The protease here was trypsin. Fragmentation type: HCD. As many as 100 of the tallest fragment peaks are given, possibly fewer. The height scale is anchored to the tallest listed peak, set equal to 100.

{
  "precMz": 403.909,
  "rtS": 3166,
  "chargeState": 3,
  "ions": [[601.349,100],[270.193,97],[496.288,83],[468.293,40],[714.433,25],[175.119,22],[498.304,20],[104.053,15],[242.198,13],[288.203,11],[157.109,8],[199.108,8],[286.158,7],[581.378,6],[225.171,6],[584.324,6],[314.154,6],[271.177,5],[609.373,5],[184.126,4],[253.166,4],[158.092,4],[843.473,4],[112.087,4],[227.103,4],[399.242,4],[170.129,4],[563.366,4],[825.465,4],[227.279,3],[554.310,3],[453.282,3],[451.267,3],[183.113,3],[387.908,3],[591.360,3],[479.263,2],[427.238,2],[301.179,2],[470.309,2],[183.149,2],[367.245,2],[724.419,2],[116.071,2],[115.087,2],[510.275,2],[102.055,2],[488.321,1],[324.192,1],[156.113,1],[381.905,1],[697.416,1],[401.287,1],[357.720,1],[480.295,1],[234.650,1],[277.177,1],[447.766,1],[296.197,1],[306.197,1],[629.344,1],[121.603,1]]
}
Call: RLPELMS[-18.0106]LLR
Match confidence: strong, 90%
Also possible: n/a
Modifications: dehydration on S7; Share of listed intensity explained: 86%; Residues the ladder does not order: R1-L2
Annotation:
- y5, 601.35
- b2, 270.19
- b4, 496.29
- a4, 468.29
- y6, 714.43
- y1, 175.12
- imm(M), 104.05
- a2, 242.20
- y2, 288.20
- y1-H2O, 157.11
- internal PE-CO, 199.11
- a5, 581.38
- y5-NH3, 584.32
- internal LMS[-18.0106], 314.15
- y2-NH3, 271.18
- b5, 609.37
- b3++, 184.13
- b2-NH3, 253.17
- y1-NH3, 158.09
- y7, 843.47
- imm(R-NH3), 112.09
- internal PE, 227.10
- y7-H2O, 825.47
- y4-NH3, 453.28
- internal S[-18.0106]L, 183.11
- b5-H2O, 591.36
- b4-NH3, 479.26
- internal LMS[-18.0106]L, 427.24
- y5++, 301.18
- y4, 470.31
- b3, 367.25
- imm(E), 102.06
- y3, 401.29
- y6++, 357.72
- internal S[-18.0106]LL, 296.20